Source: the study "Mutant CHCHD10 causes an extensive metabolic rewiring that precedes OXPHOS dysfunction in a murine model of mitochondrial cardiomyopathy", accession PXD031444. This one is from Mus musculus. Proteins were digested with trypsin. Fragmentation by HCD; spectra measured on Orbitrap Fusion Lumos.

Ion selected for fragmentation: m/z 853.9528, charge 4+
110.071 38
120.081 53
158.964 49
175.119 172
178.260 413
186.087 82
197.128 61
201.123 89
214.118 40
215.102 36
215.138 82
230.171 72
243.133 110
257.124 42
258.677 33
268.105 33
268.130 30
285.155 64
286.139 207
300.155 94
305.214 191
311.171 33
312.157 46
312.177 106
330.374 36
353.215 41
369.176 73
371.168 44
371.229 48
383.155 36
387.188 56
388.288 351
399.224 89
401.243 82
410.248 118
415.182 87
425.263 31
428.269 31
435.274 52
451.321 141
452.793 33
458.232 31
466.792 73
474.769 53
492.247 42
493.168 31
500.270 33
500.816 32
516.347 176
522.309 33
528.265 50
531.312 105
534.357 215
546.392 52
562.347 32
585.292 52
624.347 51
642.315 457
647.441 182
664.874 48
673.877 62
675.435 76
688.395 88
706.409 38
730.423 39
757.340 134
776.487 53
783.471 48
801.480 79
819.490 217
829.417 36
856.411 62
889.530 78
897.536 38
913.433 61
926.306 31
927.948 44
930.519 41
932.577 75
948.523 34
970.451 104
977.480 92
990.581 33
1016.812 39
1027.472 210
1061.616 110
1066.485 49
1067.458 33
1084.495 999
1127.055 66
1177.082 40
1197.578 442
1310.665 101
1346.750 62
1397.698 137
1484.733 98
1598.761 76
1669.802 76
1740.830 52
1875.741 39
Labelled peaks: 175.119 = y1 +R | 312.177 = y2 +H | 425.263 = y3 +I | 585.292 = y4 +C(+57.02) | 642.315 = y5 +G | 757.340 = y6 +D | 856.411 = y7 +V | 913.433 = y8 +G | 970.451 = y9 +G | 1027.472 = y10 +G | 1084.495 = y11 +G | 1197.578 = y12 +L | 1310.665 = y13 +L | 1397.698 = y14 +S | 1484.733 = y15 +S | 1598.761 = y16 +N | 1669.802 = y17 +A | 1740.830 = y18 +A | 927.948 = y19++ +N | 977.480 = y20++ +V | 1127.055 = y23++ +DAI | 286.139 = b3 +GDI | 387.188 = b4 +T | 819.490 = b5 +K(+304.21) | 410.248 = b5++ | 932.577 = b6 +L | 466.792 = b6++ | 1061.616 = b7 +E | 531.312 = b7++ | 1346.750 = b10 +VDA | 673.877 = b10++ | 730.423 = b11++ +I | 1066.485 = y11-H2O | 1067.458 = y11-NH3 | 268.130 = b3-H2O | 369.176 = b4-H2O | 801.480 = b5-H2O | 401.243 = b5-H2O++ | 522.309 = b7-H2O++ | 664.874 = b10-H2O++ | 186.087 = internal NA | 197.128 = internal IT-H2O | 201.123 = internal SL | 214.118 = internal VN | 215.102 = internal VD | 215.138 = internal IT | 243.133 = internal LE | 257.124 = internal NAA | 285.155 = internal VNA | 300.155 = internal DAI | 371.168 = internal NAAN | 371.229 = internal SLLG | 399.224 = internal VDAI | 415.182 = internal EVDA | 516.347 = internal TK(+304.21)-H2O | 534.357 = internal TK(+304.21) | 546.392 = internal K(+304.21)L | 647.441 = internal ITK(+304.21) | 675.435 = internal K(+304.21)LE | 776.487 = internal TK(+304.21)LE | 110.071 = imm(H) | 305.214 = intact tag
Match: GDITK(+304.21)LEVDAIVNAANSSLLGGGGVDGC(+57.02)IHR
Match probability: 0.99
PTMs: a TMTpro tag on K5 and carbamidomethylation on C28
Calculated mass: 3411.7741 Da
Source protein: ADP-ribose glycohydrolase MACROD1 (Macrod1, Q922B1)